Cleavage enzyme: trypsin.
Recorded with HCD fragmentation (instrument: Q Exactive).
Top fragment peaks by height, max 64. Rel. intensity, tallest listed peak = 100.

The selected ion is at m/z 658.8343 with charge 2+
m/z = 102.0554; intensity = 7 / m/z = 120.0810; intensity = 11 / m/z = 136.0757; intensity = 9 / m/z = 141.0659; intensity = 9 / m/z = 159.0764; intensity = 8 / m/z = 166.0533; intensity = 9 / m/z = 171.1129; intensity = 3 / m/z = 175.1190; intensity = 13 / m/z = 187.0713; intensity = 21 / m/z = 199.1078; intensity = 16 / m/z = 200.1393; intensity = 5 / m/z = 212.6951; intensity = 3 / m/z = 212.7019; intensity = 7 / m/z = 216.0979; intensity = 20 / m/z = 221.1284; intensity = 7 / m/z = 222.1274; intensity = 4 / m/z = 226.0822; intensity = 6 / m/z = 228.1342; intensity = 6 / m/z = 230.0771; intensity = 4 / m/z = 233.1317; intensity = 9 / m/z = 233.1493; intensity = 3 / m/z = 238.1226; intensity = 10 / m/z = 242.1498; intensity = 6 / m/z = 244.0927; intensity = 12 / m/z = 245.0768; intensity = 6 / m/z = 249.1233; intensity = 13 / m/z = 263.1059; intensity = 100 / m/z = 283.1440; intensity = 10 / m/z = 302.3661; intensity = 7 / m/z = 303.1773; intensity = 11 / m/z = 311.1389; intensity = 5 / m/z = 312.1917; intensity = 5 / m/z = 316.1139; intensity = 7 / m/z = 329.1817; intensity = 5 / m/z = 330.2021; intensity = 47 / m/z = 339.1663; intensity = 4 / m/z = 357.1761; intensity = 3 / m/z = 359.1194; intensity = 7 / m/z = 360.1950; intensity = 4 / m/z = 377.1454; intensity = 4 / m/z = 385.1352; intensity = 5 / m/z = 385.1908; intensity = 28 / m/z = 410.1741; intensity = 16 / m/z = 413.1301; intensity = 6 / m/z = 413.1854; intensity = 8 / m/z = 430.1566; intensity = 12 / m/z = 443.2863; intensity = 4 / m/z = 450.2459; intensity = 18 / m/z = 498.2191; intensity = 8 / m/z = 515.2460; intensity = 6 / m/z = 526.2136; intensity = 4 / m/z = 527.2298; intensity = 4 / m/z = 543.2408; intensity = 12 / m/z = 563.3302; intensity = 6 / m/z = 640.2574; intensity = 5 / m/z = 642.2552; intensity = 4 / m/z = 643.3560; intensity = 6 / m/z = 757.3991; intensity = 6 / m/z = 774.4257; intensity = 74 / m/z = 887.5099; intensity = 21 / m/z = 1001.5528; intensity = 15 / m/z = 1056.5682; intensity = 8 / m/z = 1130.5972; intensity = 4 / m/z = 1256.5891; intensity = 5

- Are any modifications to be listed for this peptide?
  Nope.

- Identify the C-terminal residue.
  The residue is arginine (R).

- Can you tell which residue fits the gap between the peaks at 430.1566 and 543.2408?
  The residue matching the gap of 113.0842 is leucine or isoleucine (L/I), residue mass 113.0841.

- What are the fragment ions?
  immonium E (102.06), immonium F (120.08), a2 (159.08), y1 (175.12), b2 (187.07), y2 (303.18), b3 (316.11), ENL-H2O internal (339.17), ENL internal (357.18), DEN internal (359.12), b4-NH3 (413.13), b4 (430.16), y3 (450.25), a5 (515.25), b5-NH3 (526.21), b5 (543.24), y4 (563.33), b6-NH3 (640.26), y5-NH3 (643.36), y6-NH3 (757.40), y6 (774.43), y7 (887.51), y8 (1001.55), y9 (1130.60)

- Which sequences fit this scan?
    ADENLNPLFQR	0.99

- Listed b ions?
  b2, b3, b4 and b5.